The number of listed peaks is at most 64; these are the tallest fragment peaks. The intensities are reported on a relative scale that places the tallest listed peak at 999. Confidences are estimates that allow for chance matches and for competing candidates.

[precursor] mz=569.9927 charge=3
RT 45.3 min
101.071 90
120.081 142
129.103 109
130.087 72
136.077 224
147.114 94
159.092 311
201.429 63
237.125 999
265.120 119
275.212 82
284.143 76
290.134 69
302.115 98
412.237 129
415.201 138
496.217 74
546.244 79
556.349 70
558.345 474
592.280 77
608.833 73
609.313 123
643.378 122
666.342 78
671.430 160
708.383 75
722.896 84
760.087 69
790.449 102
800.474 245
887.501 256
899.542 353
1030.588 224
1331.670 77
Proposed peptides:
- YFANIVLPFSPIAQK (99%)
Chemical formula: C84H126N18O20 | Monoisotopic mass: 1706.9396 Da | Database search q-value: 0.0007 | Protein: MBL fold metallo-hydrolase (C3Y92_04040, A0A4P6HJ40) | Location: 193-207 | Observed mass: 1706.956 Da | Order taken from the database: Y1-N4, P11-Q14
Assigned peaks:
* 147.114 = y1
* 556.349 = y5
* 643.378 = y6
* 790.449 = y7
* 887.501 = y8
* 496.217 = b4
* 609.313 = b5
* 708.383 = b6
* 129.103 = y1-H2O
* 130.087 = y1-NH3
* 592.280 = b5-NH3
* 101.071 = imm. Q
* 120.081 = imm. F
* 136.077 = imm. Y
Probable second peptide in the scan: TYLDWMVELPWKK (3+, m/z 570.30): b2 265.120, y2 275.212, y4 558.345, y5 671.430, y6 800.474, y7 899.542

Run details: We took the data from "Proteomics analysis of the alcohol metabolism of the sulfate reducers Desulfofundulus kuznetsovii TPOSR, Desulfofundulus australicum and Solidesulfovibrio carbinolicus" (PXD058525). Experimental condition: material: cells; genotype: wild type; treatment: electron donor: methanol; dose: 20 mM; medium: sulfate basal medium with cobalt and vitamin B12; time: mid-exponential phase. Digestion of the proteins employed trypsin. Which instrument and fragmentation? Orbitrap Exploris 480 and HCD.